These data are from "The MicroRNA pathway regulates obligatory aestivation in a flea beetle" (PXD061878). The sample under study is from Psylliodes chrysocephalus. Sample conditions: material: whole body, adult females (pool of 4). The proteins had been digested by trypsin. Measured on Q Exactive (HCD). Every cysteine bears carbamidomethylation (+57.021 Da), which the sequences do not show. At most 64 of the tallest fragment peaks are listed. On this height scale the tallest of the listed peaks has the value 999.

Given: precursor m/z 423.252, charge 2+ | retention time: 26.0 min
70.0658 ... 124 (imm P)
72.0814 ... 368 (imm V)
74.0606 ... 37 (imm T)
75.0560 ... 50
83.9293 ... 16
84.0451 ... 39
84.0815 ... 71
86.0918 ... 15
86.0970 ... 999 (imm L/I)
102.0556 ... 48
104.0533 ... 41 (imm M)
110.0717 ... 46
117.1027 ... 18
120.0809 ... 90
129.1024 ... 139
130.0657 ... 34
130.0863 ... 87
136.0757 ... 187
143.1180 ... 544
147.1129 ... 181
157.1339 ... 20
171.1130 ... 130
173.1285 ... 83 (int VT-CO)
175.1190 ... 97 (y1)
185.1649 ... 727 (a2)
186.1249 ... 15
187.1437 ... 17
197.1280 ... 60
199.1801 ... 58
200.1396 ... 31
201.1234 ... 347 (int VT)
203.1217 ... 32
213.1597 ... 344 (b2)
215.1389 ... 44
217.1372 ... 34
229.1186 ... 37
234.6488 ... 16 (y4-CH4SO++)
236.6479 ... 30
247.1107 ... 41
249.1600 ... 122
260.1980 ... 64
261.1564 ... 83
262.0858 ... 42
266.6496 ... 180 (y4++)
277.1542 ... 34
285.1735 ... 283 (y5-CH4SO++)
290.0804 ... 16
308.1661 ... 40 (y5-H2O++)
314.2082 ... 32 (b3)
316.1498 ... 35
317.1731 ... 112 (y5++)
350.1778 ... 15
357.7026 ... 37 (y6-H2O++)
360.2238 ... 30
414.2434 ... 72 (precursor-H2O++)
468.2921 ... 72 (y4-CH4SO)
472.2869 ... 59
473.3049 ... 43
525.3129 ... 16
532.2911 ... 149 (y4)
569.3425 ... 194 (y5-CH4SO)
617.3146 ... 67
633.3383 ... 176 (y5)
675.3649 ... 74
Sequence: LVTPM[Oxidation]LR, probability 45%